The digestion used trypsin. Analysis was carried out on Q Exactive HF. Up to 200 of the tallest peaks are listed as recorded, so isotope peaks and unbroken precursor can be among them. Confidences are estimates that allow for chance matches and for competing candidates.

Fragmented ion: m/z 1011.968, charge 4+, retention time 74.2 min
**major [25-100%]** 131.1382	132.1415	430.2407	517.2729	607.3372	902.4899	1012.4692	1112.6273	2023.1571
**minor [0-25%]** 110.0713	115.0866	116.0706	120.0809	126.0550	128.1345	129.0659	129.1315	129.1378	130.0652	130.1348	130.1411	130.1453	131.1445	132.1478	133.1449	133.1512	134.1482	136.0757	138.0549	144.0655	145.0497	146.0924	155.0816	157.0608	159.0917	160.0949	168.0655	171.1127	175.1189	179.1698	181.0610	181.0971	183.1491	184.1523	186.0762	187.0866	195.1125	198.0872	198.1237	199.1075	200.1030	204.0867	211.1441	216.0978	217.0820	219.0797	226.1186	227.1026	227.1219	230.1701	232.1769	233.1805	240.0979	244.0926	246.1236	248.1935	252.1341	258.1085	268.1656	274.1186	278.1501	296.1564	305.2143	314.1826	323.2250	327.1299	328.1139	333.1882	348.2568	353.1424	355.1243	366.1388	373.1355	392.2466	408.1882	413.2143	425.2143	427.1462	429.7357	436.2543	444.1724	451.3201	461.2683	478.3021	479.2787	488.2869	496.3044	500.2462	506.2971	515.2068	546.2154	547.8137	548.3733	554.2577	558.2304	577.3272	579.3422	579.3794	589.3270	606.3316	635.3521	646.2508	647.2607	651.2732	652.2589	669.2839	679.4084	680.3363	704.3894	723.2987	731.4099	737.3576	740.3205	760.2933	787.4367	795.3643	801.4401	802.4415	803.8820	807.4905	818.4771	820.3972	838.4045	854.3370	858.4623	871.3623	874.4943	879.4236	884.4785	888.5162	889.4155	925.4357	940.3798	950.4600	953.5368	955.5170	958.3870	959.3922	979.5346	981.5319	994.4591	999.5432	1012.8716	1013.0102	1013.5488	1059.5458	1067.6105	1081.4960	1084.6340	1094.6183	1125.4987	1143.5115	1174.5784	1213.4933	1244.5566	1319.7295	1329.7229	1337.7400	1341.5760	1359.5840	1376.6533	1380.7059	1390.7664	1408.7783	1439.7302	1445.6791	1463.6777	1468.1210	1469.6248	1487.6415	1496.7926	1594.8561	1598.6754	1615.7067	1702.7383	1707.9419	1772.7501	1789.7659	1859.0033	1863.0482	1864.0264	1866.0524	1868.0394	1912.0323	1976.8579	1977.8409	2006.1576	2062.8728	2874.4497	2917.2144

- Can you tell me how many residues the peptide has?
  Its length is 35 residues.

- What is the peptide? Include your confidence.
  (+304.21)-SSQPPTPLPQAQEDAMSWSSQQDTMSSTGYSPGTR
Confidence: almost certain, 99%
Could also be: n/a

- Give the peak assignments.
  - 128.1345: tag reporter
- 129.1315: tag reporter
- 129.1378: tag reporter
- 130.1348: tag reporter
- 130.1411: tag reporter
- 130.1453: tag reporter
- 131.1382: tag reporter
- 131.1445: tag reporter
- 132.1415: tag reporter
- 132.1478: tag reporter
- 133.1449: tag reporter
- 133.1512: tag reporter
- 134.1482: tag reporter
- 136.0757: immonium Y
- 155.0816: internal-PG
- 159.0917: immonium W
- 160.0949: immonium W 13C
- 171.1127: internal-PT-CO
- 175.1189: y1
- 181.0971: internal-PT-H2O
- 183.1491: internal-PL-CO
- 184.1523: internal-PL-CO 13C
- 195.1125: internal-PP
- 198.0872: internal-SQ-H2O
- 198.1237: internal-QP-CO
- 199.1075: internal-PT
- 200.1030: internal-QA
- 211.1441: internal-PL
- 216.0978: internal-SQ
- 217.0820: internal-DT
- 219.0797: internal-MS
- 226.1186: internal-QP
- 227.1219: internal-QP 13C
- 240.0979: internal-QE-H2O
- 244.0926: internal-QD
- 246.1236: internal-SW-CO
- 258.1085: internal-QE
- 274.1186: internal-SW
- 305.2143: cleaved tag
- 333.1882: y3
- 355.1243: internal-QED-H2O
- 373.1355: internal-QED
- 392.2466: b1
- 413.2143: y4-NH3
- 425.2143: internal-PQAQ
- 430.2407: y4
- 436.2543: internal-PLPQ
- 444.1724: internal-AQED
- 461.2683: b2-H2O
- 479.2787: b2
- 500.2462: y5-NH3
- 506.2971: internal-PPTPL
- 517.2729: y5
- 554.2577: internal-PQAQE
- 579.3422: a3
- 589.3270: b3-H2O
- 607.3372: b3
- 635.3521: internal-PLPQAQ
- 669.2839: internal-PQAQED
- 680.3363: y6
- 704.3894: b4
- 737.3576: y7
- 801.4401: b5
- 820.3972: y8-H2O
- 838.4045: y8
- 874.4943: a6
- 884.4785: b6-H2O
- 902.4899: b6
- 925.4357: y9
- 981.5319: b7-H2O
- 994.4591: y10-H2O
- 999.5432: b7
- 1084.6340: a8
- 1094.6183: b8-H2O
- 1112.6273: b8
- 1125.4987: y11-H2O
- 1143.5115: y11
- 1244.5566: y12
- 1319.7295: b10-H2O
- 1337.7400: b10
- 1341.5760: y13-H2O
- 1359.5840: y13
- 1390.7664: b11-H2O
- 1408.7783: b11
- 1469.6248: y14-H2O
- 1487.6415: y14
- 1598.6754: y15-NH3
- 1615.7067: y15
- 1702.7383: y16
- 1772.7501: y17-NH3
- 1789.7659: y17
- 2062.8728: y19

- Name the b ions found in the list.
  b1, b2, b3, b4, b5, b6, b7, b8, b10 and b11.

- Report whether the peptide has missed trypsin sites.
  It has none.

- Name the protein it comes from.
  Rho GTPase-activating protein 39 (Arhgap39, A6HSD4), residues 456 to 490.